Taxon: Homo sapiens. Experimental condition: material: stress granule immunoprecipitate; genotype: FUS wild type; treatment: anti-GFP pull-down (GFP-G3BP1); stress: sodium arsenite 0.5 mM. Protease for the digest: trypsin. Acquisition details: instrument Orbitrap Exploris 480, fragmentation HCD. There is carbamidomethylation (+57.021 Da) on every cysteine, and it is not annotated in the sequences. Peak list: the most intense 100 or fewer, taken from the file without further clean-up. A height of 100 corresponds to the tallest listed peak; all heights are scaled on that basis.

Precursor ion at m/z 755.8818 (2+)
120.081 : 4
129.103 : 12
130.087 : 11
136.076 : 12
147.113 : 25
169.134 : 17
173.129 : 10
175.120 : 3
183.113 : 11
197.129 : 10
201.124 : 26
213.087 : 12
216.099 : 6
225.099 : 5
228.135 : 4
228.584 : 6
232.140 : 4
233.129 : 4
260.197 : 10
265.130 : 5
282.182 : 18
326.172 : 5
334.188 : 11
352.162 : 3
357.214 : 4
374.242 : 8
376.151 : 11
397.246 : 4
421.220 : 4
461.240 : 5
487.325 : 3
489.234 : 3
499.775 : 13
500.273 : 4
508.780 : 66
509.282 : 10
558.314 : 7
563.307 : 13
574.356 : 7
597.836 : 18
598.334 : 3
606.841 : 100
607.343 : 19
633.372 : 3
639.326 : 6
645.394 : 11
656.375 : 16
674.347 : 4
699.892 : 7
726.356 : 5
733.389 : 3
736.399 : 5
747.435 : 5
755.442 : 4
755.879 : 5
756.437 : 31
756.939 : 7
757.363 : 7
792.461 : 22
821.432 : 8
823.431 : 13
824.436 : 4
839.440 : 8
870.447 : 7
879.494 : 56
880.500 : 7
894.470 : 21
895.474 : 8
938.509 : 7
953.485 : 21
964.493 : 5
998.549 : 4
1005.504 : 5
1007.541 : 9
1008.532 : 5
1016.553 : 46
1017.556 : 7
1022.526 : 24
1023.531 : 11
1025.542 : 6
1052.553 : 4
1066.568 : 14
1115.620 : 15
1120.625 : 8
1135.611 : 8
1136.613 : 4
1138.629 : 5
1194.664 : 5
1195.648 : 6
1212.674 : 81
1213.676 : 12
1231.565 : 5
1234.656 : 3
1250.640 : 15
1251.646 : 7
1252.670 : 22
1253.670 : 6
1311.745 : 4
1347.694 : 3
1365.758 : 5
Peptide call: YPDIQASYLVEGR
Match confidence: 90%
Close rivals: none in contention
Modified residues: none
Bond coverage: 9 of 12
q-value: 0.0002
From protein: Centrosomal protein of 192 kDa (CEP192, Q8TEP8)
Protein positions: 56-68
Order not fixed by the main ion series: Y8-E11
Assigned peaks: 175.120 y1+ | 232.140 y2+ | 736.399 y6+ | 823.431 y7+ | 894.470 y8+ | 1022.526 y9+ | 1135.611 y10+ | 1250.640 y11+ | 1347.694 y12+ | 674.347 y12++ | 376.151 b3+ | 489.234 b4+ | 1005.504 y9-NH3+ | 233.129 a2+ | 461.240 a4+ | 755.879 prec++ | 136.076 immonium Y | 824.436 y7+ isotope | 895.474 y8+ isotope | 1023.531 y9+ isotope | 1136.613 y10+ isotope | 1251.646 y11+ isotope
Another precursor seems to contribute: ISVPVHSFASLNIK, charge 2, m/z 756.43; its peaks: 147.113 y1+ | 201.124 b2+ | 260.197 y2+ | 374.242 y3+ | 397.246 b4+ | 487.325 y4+ | 574.356 y5+ | 633.372 b6+ | 645.394 y6+ | 792.461 y7+ | 879.494 y8+ | 938.509 b9+ | 1016.553 y9+ | 1025.542 b10+ | 1115.620 y10+ | 1138.629 b11+ | 1212.674 y11+ | 1252.670 b12+ | 1311.745 y12+ | 1365.758 b13+